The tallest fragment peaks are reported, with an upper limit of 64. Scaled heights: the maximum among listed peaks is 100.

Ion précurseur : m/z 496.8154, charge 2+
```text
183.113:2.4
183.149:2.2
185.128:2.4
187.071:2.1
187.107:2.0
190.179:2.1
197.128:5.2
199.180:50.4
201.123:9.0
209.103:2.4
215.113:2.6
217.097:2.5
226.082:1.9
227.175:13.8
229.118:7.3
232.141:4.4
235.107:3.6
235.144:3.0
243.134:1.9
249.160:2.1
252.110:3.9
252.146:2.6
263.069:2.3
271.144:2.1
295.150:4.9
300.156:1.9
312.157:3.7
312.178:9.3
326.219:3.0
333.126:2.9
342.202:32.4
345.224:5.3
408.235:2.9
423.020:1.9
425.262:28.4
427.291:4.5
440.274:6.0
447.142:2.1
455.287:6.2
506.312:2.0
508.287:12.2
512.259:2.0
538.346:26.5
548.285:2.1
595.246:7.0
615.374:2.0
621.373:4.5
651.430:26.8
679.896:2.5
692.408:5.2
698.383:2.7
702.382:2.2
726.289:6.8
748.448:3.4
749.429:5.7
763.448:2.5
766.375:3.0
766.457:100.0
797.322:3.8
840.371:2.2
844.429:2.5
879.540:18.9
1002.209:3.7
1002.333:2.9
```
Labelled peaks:
ion	m/z
y2	312.178
y3	425.262
y4	538.346
y5	651.430
y5++	326.219
y6	766.457
y7	879.540
y7++	440.274
b2	227.175
b3	342.202
b4	455.287
y2-NH3	295.150
y3-NH3	408.235
y6-H2O	748.448
y6-NH3	749.429
a2	199.180
a4	427.291
int LD-CO	201.123
int LD	229.118
Peptide call: LLDLILHR
Assignment confidence: high
Modifications: none | Calculated monoisotopic mass: 991.6179 Da | Explained intensity: 71% | Backbone bonds with an ion: 6 of 7 | Observed mass: 991.616 Da | Order not shown by the fragments: H7-R8

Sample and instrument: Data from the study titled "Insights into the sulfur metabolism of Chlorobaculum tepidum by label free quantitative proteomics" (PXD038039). Biological source: Chlorobaculum tepidum TLS. Sample details: material: whole cell lysate; time: 20 hours post incubation. enzyme=trypsin. The data were collected using HCD fragmentation.